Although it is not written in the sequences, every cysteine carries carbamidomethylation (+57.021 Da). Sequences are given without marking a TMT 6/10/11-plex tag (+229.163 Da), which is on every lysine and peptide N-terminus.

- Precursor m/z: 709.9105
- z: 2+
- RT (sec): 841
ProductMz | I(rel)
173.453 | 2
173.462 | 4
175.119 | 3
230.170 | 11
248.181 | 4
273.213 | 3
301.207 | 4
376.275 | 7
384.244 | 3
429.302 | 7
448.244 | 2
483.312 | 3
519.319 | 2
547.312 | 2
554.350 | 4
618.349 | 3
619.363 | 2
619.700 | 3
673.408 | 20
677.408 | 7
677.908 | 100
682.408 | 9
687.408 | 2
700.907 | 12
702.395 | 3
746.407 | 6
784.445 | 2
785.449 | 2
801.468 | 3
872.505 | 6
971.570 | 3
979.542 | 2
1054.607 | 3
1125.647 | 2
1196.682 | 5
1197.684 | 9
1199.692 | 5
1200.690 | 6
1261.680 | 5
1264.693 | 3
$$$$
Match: AM(ox)VAQPAEK (99%)
Modified residues: oxidation on M2
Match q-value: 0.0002
Taxon: Homo sapiens
Residues the ladder does not order: P6-E8
Fragment ions: 230.170 is tag ion, 273.213 is a1, 301.207 is b1, 376.275 is y1, 384.244 is b2-CH4SO, 448.244 is b2, 483.312 is b3-CH4SO, 519.319 is a3, 547.312 is b3, 554.350 is b4-CH4SO, 618.349 is b4, 673.408 is y4, 677.908 is prec-CH4SO^2, 682.408 is b5-CH4SO, 700.907 is prec-H2O^2, 746.407 is b5, 784.445 is y5-NH3, 801.468 is y5, 872.505 is y6, 971.570 is y7, 979.542 is b8-CH4SO, 1054.607 is y8-CH4SO

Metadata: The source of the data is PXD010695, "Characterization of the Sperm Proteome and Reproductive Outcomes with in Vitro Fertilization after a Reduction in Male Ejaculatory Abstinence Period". organism=Homo sapiens. Experimental condition: material: sperm from semen; clinical group: normal. The proteins underwent trypsin digestion. The peptide ions were fragmented by HCD; the mass spectrometer was Orbitrap Fusion.